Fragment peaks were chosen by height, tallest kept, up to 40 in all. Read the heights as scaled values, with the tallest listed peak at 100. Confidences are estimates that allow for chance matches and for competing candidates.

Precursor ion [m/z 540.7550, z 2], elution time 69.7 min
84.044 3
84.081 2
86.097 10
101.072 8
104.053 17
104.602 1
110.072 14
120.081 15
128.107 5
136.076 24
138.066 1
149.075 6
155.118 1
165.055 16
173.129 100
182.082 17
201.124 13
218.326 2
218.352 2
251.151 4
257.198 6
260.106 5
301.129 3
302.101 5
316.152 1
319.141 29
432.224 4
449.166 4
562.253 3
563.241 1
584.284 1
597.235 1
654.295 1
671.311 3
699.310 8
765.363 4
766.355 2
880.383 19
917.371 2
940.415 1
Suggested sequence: TVDGEFLHY - high
Molecular formula: C50H69N11O16
Monoisotopic mass: 1079.4924 Da
Error: +2.8 ppm
Intensity explained: 74%
Backbone bonds with an ion: 5 of 8
Source protein: Popeye domain-containing protein 3 (POPDC3, Q9HBV1)
Protein positions: 166-174
Taxon: Homo sapiens
Observed mass: 1079.495 Da
Fragment ions: 182.082 = y1; 319.141 = y2; 432.224 = y3; 765.363 = y6; 880.383 = y7; 201.124 = b2; 316.152 = b3; 301.129 = y2-18; 173.129 = a2; 251.151 = int(LH); 302.101 = int(DGE); 449.166 = int(DGEF); 84.044 = imm. E-18; 86.097 = imm. L/I; 110.072 = imm. H; 120.081 = imm. F; 136.076 = imm. Y

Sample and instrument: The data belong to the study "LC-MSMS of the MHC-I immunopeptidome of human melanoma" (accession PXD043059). Source species: Homo sapiens. The sample: extract: MHC class I immunoprecipitated peptides. No protease was used to prepare these peptides. Instrument used: orbitrap.